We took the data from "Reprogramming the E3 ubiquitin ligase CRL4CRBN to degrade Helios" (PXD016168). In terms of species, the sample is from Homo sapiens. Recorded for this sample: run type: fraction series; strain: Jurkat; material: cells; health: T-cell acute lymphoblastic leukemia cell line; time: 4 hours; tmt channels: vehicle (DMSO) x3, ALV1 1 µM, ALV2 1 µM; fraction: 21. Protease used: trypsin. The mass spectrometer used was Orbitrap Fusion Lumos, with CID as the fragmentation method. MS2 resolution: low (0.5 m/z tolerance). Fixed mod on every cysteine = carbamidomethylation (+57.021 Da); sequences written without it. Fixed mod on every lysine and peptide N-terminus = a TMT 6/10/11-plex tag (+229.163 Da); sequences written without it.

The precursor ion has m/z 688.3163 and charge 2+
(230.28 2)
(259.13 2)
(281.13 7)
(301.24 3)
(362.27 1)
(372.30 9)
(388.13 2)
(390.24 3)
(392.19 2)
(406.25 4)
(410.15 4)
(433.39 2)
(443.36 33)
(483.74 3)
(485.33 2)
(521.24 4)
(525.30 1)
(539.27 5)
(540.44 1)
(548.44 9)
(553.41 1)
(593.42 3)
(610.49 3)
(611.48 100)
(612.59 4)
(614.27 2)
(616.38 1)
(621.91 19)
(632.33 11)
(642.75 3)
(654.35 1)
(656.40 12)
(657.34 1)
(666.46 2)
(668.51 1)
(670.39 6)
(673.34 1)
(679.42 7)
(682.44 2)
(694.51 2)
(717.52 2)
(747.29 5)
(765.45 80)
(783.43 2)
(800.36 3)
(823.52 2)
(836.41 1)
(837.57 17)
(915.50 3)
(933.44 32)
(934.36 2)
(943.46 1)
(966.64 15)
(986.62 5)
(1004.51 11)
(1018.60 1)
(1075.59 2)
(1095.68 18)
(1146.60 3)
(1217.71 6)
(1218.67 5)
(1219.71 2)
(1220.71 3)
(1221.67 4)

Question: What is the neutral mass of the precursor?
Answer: By the relation M = (m/z − 1.00728) × 2, M is 1374.618 Da.

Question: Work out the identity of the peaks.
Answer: y2 281.13 | y3 410.15 | y4 539.27 | y6 765.45 | y8 933.44 | y9 1004.51 | y10 1075.59 | b1 301.24 | b2 372.30 | b3 443.36 | b5 611.48 | b7 837.57 | b8 966.64 | b9 1095.68 | y3-18 392.19 | y4-18 521.24 | y6-18 747.29 | y8-18 915.50 | y9-18 986.62 | b5-18 593.42 | precursor-18(2+) 679.42 | b5 M+1 612.59 | y8 M+1 934.36

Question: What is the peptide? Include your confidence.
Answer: AAAPAPEEEM(+15.99)D
ID confidence: firm

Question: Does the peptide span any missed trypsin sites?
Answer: No.

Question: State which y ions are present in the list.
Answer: y2, y3, y4, y6, y8, y9 and y10.

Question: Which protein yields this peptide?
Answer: Elongation factor 1-gamma (EEF1G, P26641), residues 254 to 264.

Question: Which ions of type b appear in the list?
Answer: b1, b2, b3, b5, b7, b8 and b9.